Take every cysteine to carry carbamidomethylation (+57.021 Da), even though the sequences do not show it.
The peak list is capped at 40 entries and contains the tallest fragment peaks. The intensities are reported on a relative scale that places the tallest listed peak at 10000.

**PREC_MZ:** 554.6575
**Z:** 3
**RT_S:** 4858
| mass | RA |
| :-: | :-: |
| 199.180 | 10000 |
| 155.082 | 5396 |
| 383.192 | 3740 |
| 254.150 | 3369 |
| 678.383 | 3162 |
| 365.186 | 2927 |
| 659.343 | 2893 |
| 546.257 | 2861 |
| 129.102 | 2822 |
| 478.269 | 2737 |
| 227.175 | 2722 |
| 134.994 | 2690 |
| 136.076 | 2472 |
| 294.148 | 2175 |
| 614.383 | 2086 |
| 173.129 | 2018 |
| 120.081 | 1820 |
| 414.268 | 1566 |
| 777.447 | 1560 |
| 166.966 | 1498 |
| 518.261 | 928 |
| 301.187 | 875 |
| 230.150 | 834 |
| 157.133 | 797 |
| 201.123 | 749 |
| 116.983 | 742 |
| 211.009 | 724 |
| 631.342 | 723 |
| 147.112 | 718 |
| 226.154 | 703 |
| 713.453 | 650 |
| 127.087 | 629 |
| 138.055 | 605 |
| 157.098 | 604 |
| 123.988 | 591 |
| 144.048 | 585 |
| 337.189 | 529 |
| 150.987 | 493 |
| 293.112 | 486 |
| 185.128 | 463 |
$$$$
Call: LIPGVEYLVSIIAM[+15.9949]K (confidence 99%)
Formula: C78H132N16O21S | Backbone bonds with an ion: 7 of 14 | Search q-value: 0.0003 | From protein: Tenascin (TNC, P24821) | Location: 1769-1783 | Protein's organism: Homo sapiens | Precursor neutral mass: 1660.951 Da
Ion assignments:
a2: 199.18
PGVE internal: 383.19
PGV internal: 254.15
y6: 678.38
y3: 365.19
PGVEYL internal: 659.34
PGVEY internal: 546.26
y1-H2O: 129.10
y4: 478.27
b2: 227.18
imm Y: 136.08
y2: 294.15
y6-CH4SO: 614.38
y4-CH4SO: 414.27
y7: 777.45
y3-CH4SO: 301.19
y2-CH4SO: 230.15
y1: 147.11
y7-CH4SO: 713.45

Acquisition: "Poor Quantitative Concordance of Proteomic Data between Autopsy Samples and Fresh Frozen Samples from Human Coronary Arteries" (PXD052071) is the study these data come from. The sample material stems from Homo sapiens. Experimental condition: material: left anterior descending coronary artery, distal segment. For digestion, trypsin was used. These are HCD spectra acquired on Q Exactive HF.